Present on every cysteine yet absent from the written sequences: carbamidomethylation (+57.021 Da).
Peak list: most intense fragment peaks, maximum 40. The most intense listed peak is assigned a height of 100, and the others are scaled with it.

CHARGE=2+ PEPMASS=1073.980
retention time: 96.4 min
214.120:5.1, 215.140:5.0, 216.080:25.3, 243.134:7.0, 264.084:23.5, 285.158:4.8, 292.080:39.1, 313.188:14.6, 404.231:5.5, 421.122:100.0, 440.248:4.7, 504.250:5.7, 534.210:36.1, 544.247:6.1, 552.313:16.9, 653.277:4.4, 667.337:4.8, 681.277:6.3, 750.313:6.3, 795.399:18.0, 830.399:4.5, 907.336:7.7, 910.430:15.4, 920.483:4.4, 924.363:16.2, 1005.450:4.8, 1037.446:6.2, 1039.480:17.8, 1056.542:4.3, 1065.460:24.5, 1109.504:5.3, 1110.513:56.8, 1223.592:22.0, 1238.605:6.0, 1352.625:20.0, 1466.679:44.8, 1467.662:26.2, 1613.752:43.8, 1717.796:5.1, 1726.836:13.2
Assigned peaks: 215.140 is int(EL-28) | 243.134 is int(EL) | 264.084 is a_2 | 292.080 is b_2 | 421.122 is b_3 | 504.250 is int(ELFN) | 534.210 is b_4 | 552.313 is y_4 | 653.277 is a_5 | 667.337 is y_5 | 681.277 is b_5 | 795.399 is y_6 | 907.336 is b_7-17 | 910.430 is y_7 | 924.363 is b_7 | 1037.446 is b_8 | 1039.480 is y_8 | 1065.460 is precursor-17^2 | 1110.513 is y_9 | 1223.592 is y_10 | 1352.625 is y_11 | 1466.679 is y_12 | 1613.752 is y_13 | 1726.836 is y_14
Candidate peptides:
  CMELFNEIAEDQDNYKK, firm, 99%
Modified residues: only the fixed ones
Explained intensity: 81%
Bonds covered: 12 of 16
Residues whose order the peaks leave open: C1-M2, N14-K17

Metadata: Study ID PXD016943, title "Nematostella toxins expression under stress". Sample source (organism): Nematostella vectensis. Experimental condition: material: whole polyps (3 females pooled); strain: North Carolina population; treatment: control (20 °C, normal conditions). The protein sample was treated with trypsin for digestion. The measurements used Q Exactive as the mass spectrometer and HCD for fragmentation.